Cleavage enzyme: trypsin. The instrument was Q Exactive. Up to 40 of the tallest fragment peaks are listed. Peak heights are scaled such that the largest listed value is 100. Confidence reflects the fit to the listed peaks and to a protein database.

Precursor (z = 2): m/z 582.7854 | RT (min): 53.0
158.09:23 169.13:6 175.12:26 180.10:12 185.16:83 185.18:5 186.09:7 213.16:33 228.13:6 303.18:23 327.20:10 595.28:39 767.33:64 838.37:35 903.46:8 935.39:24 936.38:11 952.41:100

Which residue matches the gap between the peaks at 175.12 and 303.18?
The interval measures 128.06 and matches glutamine (Q), residue mass 128.06.

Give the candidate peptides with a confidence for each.
VINAGDYEQR
Confidence in the match: 0.99
Other possibilities: none

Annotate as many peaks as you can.
158.09 → y1-NH3
175.12 → y1
185.16 → a2
186.09 → internal NA
213.16 → b2
228.13 → internal IN
303.18 → y2
327.20 → b3
595.28 → y4
767.33 → y6
838.37 → y7
935.39 → y8-NH3
952.41 → y8